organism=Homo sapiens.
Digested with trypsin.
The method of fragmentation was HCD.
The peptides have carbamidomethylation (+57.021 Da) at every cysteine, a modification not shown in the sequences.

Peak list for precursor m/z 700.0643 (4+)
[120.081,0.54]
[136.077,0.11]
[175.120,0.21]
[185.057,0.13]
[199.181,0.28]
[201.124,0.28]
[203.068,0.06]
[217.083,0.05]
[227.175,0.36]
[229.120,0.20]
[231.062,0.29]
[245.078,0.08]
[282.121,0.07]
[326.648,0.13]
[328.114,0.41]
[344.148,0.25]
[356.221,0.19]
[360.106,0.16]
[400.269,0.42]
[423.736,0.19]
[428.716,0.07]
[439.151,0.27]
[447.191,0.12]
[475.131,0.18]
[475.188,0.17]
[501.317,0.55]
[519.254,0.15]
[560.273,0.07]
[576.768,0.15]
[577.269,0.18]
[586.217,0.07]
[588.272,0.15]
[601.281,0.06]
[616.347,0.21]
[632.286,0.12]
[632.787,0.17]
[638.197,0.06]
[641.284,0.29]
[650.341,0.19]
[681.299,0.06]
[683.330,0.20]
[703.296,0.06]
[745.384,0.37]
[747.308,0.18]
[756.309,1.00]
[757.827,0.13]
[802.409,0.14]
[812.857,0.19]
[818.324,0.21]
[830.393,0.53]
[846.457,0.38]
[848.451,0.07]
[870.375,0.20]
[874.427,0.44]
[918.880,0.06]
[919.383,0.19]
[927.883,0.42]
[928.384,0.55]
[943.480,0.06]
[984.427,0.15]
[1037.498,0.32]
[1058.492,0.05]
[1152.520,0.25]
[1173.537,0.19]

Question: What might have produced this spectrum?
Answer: ILEPDDFLDDLDDEDYEEDTPKR (prob. 0.99)

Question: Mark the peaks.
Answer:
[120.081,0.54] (F immonium)
[136.077,0.11] (Y immonium)
[175.120,0.21] (y1)
[185.057,0.13] (?)
[199.181,0.28] (a2)
[201.124,0.28] (int(LD-CO))
[203.068,0.06] (int(DD-CO))
[217.083,0.05] (int(DT))
[227.175,0.36] (b2)
[229.120,0.20] (int(LD))
[231.062,0.29] (int(DD))
[245.078,0.08] (int(DE))
[282.121,0.07] (?)
[326.648,0.13] (?)
[328.114,0.41] (int(PDD))
[344.148,0.25] (int(LDD))
[356.221,0.19] (b3)
[360.106,0.16] (int(DDE))
[400.269,0.42] (y3)
[423.736,0.19] (?)
[428.716,0.07] (y7-H2O++)
[439.151,0.27] (?)
[447.191,0.12] (?)
[475.131,0.18] (int(DDED))
[475.188,0.17] (int(PDDF))
[501.317,0.55] (y4)
[519.254,0.15] (y8++)
[560.273,0.07] (?)
[576.768,0.15] (y9++)
[577.269,0.18] (y9++ iso1)
[586.217,0.07] (?)
[588.272,0.15] (int(PDDFL))
[601.281,0.06] (?)
[616.347,0.21] (y5)
[632.286,0.12] (y10-H2O++)
[632.787,0.17] (y10-H2O++ iso1)
[638.197,0.06] (?)
[641.284,0.29] (y10++)
[650.341,0.19] (?)
[681.299,0.06] (?)
[683.330,0.20] (b6)
[703.296,0.06] (int(PDDFLD))
[745.384,0.37] (y6)
[747.308,0.18] (y12-H2O++)
[756.309,1.00] (y12++)
[757.827,0.13] (?)
[802.409,0.14] (?)
[812.857,0.19] (y13++)
[818.324,0.21] (?)
[830.393,0.53] (b7)
[846.457,0.38] (?)
[848.451,0.07] (?)
[870.375,0.20] (y14++)
[874.427,0.44] (y7)
[918.880,0.06] (y15-H2O++)
[919.383,0.19] (y15-NH3++)
[927.883,0.42] (y15++)
[928.384,0.55] (y15++ iso1)
[943.480,0.06] (b8)
[984.427,0.15] (y16++)
[1037.498,0.32] (y8)
[1058.492,0.05] (b9)
[1152.520,0.25] (y9)
[1173.537,0.19] (b10)

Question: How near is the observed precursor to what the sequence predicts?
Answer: The computed m/z is 700.0607; the error is therefore +5.1 ppm.

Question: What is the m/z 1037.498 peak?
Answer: Ion y8 is the peak at m/z 1037.498: the last 8 residues (YEEDTPKR), charge 1+.

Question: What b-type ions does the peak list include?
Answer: b2, b3, b6, b7, b8, b9 and b10.